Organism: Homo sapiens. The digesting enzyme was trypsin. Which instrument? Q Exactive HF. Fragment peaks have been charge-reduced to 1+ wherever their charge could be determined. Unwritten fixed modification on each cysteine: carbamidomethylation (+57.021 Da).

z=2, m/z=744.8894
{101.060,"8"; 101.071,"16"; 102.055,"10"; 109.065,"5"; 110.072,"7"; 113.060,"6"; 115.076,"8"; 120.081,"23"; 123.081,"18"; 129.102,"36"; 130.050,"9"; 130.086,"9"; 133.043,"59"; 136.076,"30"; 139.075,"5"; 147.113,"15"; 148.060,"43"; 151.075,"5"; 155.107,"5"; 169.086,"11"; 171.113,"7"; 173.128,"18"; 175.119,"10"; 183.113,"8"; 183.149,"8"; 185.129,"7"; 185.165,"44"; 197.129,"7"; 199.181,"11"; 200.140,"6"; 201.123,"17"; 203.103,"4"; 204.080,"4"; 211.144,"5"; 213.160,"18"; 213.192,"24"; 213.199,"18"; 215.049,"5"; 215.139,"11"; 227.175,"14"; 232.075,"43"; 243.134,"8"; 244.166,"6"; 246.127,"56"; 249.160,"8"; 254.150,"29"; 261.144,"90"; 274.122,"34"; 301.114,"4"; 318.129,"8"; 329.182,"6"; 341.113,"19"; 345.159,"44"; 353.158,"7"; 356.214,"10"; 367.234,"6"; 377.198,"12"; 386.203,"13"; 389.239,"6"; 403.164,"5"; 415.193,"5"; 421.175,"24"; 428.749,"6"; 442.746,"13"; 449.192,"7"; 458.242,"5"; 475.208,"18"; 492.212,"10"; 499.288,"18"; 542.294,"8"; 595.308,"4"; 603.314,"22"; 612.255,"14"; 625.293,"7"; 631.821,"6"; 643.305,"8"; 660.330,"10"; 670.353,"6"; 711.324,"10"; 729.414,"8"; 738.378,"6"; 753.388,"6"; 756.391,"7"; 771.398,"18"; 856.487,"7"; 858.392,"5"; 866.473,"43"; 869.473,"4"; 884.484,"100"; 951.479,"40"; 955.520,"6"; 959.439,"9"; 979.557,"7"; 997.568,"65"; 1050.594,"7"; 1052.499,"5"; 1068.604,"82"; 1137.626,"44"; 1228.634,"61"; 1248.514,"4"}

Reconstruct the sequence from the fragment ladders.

Taking the precursor at m/z 744.8894 with its charge of 2+, we get a neutral mass of 1487.764 Da.

y series, read from the C-terminus, beginning at water plus a proton (19.018):
y1 148.060: +129.042 = E
y2 261.144: +113.084 = L/I
y3 421.175: +160.031 = C(+57.02)
y4 492.212: +71.037 = A
Intact peptide (MH+) less the final y ion: 996.56 = an open gap

We read the b series from the N-terminus, starting from a proton (1.007):
b(n) 542.294: +541.287 = an open gap
b(n) 670.353: +128.059 = Q
b(n) 771.398: +101.045 = T
b(n) 884.484: +113.086 = L/I
b(n) 997.568: +113.084 = L/I
b(n) 1068.604: +71.036 = A
b(n) 1228.634: +160.030 = C(+57.02)
Gap between the last b ion and the whole peptide (MH+, less water): 242.13 = a gap that fits E + L/I, or K + N (order open)

Reading, N- to C-terminus: [gap 541.287]QTLLACLE (unresolved stretches are given as masses). L = Leu or Ile.

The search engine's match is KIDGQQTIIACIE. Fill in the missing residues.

KIDGQ weighs 541.286, for the gap of 541.287.
Its calculated mass is 1487.765 Da, and the precursor gives 1487.764.

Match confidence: almost certain, 99%
Ion assignments: [(884.484, "b8"), (261.144, "y2"), (1068.604, "b10"), (997.568, "b9"), (1228.634, "b11"), (133.043, "imm. C(cam)"), (345.159, "IAC internal"), (148.060, "y1"), (866.473, "b8-H2O"), (421.175, "y3"), (499.288, "b9²⁺"), (771.398, "b7"), (101.071, "imm. Q"), (386.203, "b7²⁺"), (442.746, "b8²⁺"), (377.198, "b7-H2O²⁺"), (492.212, "y4"), (102.055, "imm. E"), (130.050, "y1-H2O"), (243.134, "y2-H2O"), (542.294, "b5"), (856.487, "a8"), (979.557, "b9-H2O"), (1050.594, "b10-H2O"), (753.388, "b7-H2O"), (670.353, "b6"), (458.242, "IIAC internal"), (415.193, "GQQT internal"), (403.164, "y3-H2O"), (301.114, "DGQ internal")]